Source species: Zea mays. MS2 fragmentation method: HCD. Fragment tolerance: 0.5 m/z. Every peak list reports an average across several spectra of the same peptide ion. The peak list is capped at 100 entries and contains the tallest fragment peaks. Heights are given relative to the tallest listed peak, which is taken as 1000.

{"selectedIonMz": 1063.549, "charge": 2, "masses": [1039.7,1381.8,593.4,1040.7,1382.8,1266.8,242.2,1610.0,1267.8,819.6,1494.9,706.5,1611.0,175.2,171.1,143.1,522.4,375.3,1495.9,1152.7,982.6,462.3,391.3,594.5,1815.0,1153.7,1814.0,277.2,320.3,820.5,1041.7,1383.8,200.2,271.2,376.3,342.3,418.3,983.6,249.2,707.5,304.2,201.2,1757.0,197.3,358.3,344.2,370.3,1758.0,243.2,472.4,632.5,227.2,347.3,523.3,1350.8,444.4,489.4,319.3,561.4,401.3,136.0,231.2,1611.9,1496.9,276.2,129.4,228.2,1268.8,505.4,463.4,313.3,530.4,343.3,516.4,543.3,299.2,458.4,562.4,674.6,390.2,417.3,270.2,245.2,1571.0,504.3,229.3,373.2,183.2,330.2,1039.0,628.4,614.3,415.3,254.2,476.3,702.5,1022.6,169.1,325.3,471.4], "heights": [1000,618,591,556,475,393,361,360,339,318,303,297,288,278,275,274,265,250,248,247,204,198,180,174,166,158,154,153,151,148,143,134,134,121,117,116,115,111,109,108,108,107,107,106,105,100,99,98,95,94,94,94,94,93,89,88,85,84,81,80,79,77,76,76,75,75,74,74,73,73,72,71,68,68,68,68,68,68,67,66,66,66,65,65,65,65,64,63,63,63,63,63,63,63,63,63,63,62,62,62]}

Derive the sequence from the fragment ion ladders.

Since the precursor at m/z 1063.549 has charge 2+, its neutral mass is 2125.083 Da.

Here is the y series, read from the C-terminus and starting from water plus a proton (19.018):
y1 175.2: +156.2 = R
y2 304.2: +129.0 = E
y3 375.3: +71.1 = A
y4 522.4: +147.1 = F
y5 593.4: +71.0 = A
y6 706.5: +113.1 = L/I
y7 819.6: +113.1 = L/I
y8 982.6: +163.0 = Y
y9 1039.7: +57.1 = G
y10 1152.7: +113.0 = L/I
y11 1266.8: +114.1 = N
y12 1381.8: +115.0 = D
y13 1494.9: +113.1 = L/I
y14 1610.0: +115.1 = D
y15 1757.0: +147.0 = F
y16 1814.0: +57.0 = G
Last y ion to whole peptide (MH+): 312.1 = perhaps R + R

The b ladder begins at 1.007 (a proton) and is read from the N-terminus:
b2 171.1: +170.1 = a mass that would fit A + V, or G + L/I
b3 242.2: +71.1 = A
b4 313.3: +71.1 = A
b5 370.3: +57.0 = G
b7 632.5: +262.2 = a mass that would fit D + F, or D + M(+15.99), or M + M, or V + Y

The steps fix {170.1}AAGFDLDNLGYLLAFAER, where a mass stands for residues that they leave open. L = Leu or Ile.

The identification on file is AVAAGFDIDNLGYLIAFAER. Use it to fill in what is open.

170.1 = AV (calculated 170.106)
Total: 2125.084 Da calculated, 2125.083 Da from the precursor.

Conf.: secure, 99%
Fragment annotation:
| m/z | ion |
|---|---|
| 175.2 | y1 |
| 304.2 | y2 |
| 375.3 | y3 |
| 522.4 | y4 |
| 593.4 | y5 |
| 706.5 | y6 |
| 819.6 | y7 |
| 982.6 | y8 |
| 1039.7 | y9 |
| 1152.7 | y10 |
| 1266.8 | y11 |
| 1381.8 | y12 |
| 1494.9 | y13 |
| 1610.0 | y14 |
| 1757.0 | y15 |
| 1814.0 | y16 |
| 171.1 | b2 |
| 242.2 | b3 |
| 313.3 | b4 |
| 370.3 | b5 |
| 632.5 | b7 |
| 358.3 | y3-NH3 |
| 504.3 | y4-H2O |
| 505.4 | y4-NH3 |
| 1022.6 | y9-NH3 |
| 614.3 | b7-H2O |
| 143.1 | a2 |
| 342.3 | a5 |
| 489.4 | a6 |
| 136.0 | Imm-Y |
| 523.3 | y4 iso1 |
| 594.5 | y5 iso1 |
| 707.5 | y6 iso1 |
| 820.5 | y7 iso1 |
| 983.6 | y8 iso1 |
| 1040.7 | y9 iso1 |
| 1153.7 | y10 iso1 |
| 1267.8 | y11 iso1 |
| 1382.8 | y12 iso1 |
| 1495.9 | y13 iso1 |
| 1611.0 | y14 iso1 |
| 1758.0 | y15 iso1 |
| 1815.0 | y16 iso1 |